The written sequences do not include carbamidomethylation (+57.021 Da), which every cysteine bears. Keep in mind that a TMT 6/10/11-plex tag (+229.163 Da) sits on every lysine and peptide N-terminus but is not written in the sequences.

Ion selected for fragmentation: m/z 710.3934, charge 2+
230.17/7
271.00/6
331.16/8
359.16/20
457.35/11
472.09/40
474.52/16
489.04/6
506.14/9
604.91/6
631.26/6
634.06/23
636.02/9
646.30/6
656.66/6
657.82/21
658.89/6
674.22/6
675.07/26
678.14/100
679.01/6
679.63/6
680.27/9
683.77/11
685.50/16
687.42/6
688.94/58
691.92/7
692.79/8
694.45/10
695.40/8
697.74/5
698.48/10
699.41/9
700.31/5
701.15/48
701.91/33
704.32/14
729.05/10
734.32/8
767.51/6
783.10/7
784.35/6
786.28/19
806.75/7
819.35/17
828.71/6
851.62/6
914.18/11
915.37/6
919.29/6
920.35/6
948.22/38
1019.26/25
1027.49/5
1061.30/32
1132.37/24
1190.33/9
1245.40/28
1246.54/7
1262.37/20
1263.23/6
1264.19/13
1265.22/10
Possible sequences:
1. EFQGQEAILR (0.99)
Elemental formula: C60[13C]4H103N16[15N]O19
Precursor mass error: +0.1 ppm
Bonds covered: 9 of 9
From protein: Family with sequence similarity 184, member A (Fam184a, E9PW83)
Annotation: 701.15 precursor-H2O++ | 472.09 y4+ | 948.22 b6+ | 1061.30 y9+ | 1245.40 b9+ | 1019.26 b7+ | 1132.37 b8+ | 634.06 b3+ | 359.16 b1+ | 786.28 y7+ | 819.35 b5+ | 914.18 y8+ | 729.05 y6+ | 506.14 b2+ | 331.16 a1+ | 1246.54 b9+ isotope | 920.35 a6+ | 489.04 b2-NH3+ | 674.22 b4-NH3+ | 271.00 y2-NH3+ | 915.37 y8+ isotope

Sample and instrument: Organism of origin: Mus musculus. Proteins were subjected to digestion with trypsin. Frag. method: CID. Fragment masses are of low resolution, good to about 0.5 m/z.